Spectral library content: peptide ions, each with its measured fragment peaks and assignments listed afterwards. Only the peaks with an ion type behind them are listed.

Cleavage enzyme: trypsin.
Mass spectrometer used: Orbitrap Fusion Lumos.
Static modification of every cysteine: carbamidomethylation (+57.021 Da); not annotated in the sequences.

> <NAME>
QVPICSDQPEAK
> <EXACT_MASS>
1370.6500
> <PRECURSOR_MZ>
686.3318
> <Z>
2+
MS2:
101.071 <2%> <a1>
129.102 <6%> <y1-H2O>
130.086 <3%> <y1-NH3>
147.113 <7%> <y1>
169.133 <3%> <VP-CO internal>
183.149 <35%> <PI-CO internal>
197.129 <5%> <VP internal>
200.139 <59%> <a2>
210.124 <11%> <b2-H2O>
211.107 <3%> <b2-NH3>
211.144 <10%> <PI internal>
218.150 <9%> <y2>
227.102 <4%> <PE internal>
228.134 <13%> <b2>
298.140 <3%> <PEA internal>
308.160 <2%> <b3-NH3>
363.096 <4%> <CSD internal>
371.173 <8%> <PIC internal>
444.244 <30%> <y4>
458.205 <2%> <PICS internal>
491.154 <4%> <CSDQ internal>
554.296 <4%> <y5-H2O>
555.280 <12%> <y5-NH3>
572.305 <8%> <y5>
701.291 <12%> <PICSDQ internal>
774.362 <17%> <y7>
917.364 <4%> <y8-NH3>
934.391 <56%> <y8>
1047.476 <16%> <y9>
1144.525 <100%> <y10>
Probability: 0.99

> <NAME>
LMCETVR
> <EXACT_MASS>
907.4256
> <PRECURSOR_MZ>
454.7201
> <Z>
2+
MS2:
104.053 <6%> <imm(M)>
133.043 <5%> <imm(C(cam))>
158.092 <2%> <y1-NH3>
175.119 <11%> <y1>
217.137 <35%> <a2>
245.132 <4%> <b2>
262.086 <3%> <CE-CO internal>
274.188 <3%> <y2>
290.081 <4%> <CE internal>
292.079 <3%> <MC internal>
332.657 <3%> <y5 2+>
375.234 <12%> <y3>
391.128 <3%> <CET internal>
504.277 <17%> <y4>
664.307 <100%> <y5>
795.348 <40%> <y6>
Probability: 0.99

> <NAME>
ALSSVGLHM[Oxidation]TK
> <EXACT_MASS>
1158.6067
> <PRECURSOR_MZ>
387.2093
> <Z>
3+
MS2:
110.071 <52%> <imm(H)>
129.102 <33%> <y1-H2O>
130.086 <17%> <y1-NH3>
147.113 <20%> <y1>
157.133 <100%> <a2>
185.128 <13%> <b2>
248.161 <7%> <y2>
266.632 <6%> <y4 2+>
308.171 <20%> <GLH internal>
323.169 <6%> <y5 2+>
331.198 <13%> <y3-CH4SO>
395.195 <29%> <y3>
455.208 <6%> <GLHM[Oxidation] internal>
458.265 <6%> <b5>
468.256 <23%> <y4-CH4SO>
532.255 <32%> <y4>
638.360 <61%> <y6-CH4SO>
684.357 <11%> <y6-H2O>
702.359 <50%> <y6>
737.433 <8%> <y7-CH4SO>
801.433 <19%> <y7>
824.464 <8%> <y8-CH4SO>
Probability: 0.99

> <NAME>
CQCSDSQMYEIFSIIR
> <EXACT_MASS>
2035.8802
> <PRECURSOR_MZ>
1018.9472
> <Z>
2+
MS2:
133.043 <52%> <a1>
175.118 <34%> <y1>
248.070 <7%> <CS internal>
271.085 <11%> <b2-H2O>
271.176 <8%> <y2-NH3>
272.069 <34%> <b2-NH3>
288.203 <18%> <y2>
289.096 <99%> <b2>
363.095 <12%> <CSD internal>
401.287 <8%> <y3>
432.105 <12%> <b3-NH3>
449.127 <47%> <b3>
488.316 <44%> <y4>
635.388 <72%> <y5>
651.180 <14%> <b5>
738.221 <10%> <b6>
748.471 <52%> <y6>
877.512 <50%> <y7>
1040.578 <100%> <y8>
1171.614 <70%> <y9>
1282.661 <13%> <y10-NH3>
1299.671 <43%> <y10>
1369.682 <8%> <y11-NH3>
1386.701 <92%> <y11>
1501.742 <34%> <y12>
1588.757 <59%> <y13>
1748.796 <35%> <y14>
Probability: 0.99